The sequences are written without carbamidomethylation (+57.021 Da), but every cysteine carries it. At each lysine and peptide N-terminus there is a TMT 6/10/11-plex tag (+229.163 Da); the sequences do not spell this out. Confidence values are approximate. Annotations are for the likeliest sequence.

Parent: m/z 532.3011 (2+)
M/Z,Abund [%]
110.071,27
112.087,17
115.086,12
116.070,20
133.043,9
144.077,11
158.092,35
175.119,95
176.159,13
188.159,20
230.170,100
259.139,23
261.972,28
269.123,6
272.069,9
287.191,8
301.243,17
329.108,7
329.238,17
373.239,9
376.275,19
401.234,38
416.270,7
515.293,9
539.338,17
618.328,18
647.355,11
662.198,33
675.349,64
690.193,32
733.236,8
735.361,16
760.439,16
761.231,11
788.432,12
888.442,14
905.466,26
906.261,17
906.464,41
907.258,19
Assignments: 112.087 (imm R-NH3) | 158.092 (y1-NH3+) | 175.119 (y1+) | 230.170 (cleaved tag) | 259.139 (y2-NH3+) | 301.243 (a1+) | 329.238 (b1+) | 416.270 (b2+) | 515.293 (y5-H2O+) | 618.328 (b4+) | 647.355 (a5+) | 675.349 (b5+) | 735.361 (y7+) | 760.439 (a6+) | 788.432 (b6+)
Peptide matches:
1) VSN(+0.98)SGITR	95%
PTMs: deamidation on N3 | Share of listed intensity explained: 50% | Bonds covered: 6 of 7 | Protein: T-complex protein 1 subunit delta (CCT4, P50991) | Neutral mass: 1062.588 Da | Order not shown by the fragments: N3-S4

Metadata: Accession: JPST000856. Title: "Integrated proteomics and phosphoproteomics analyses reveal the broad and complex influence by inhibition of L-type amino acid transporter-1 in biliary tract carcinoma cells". Organism of origin: Homo sapiens. Recorded for this sample: strain: KKU-100; material: biliary tract cancer cells; extract: whole proteome. Digestion of the proteins employed trypsin. Measured on Q Exactive.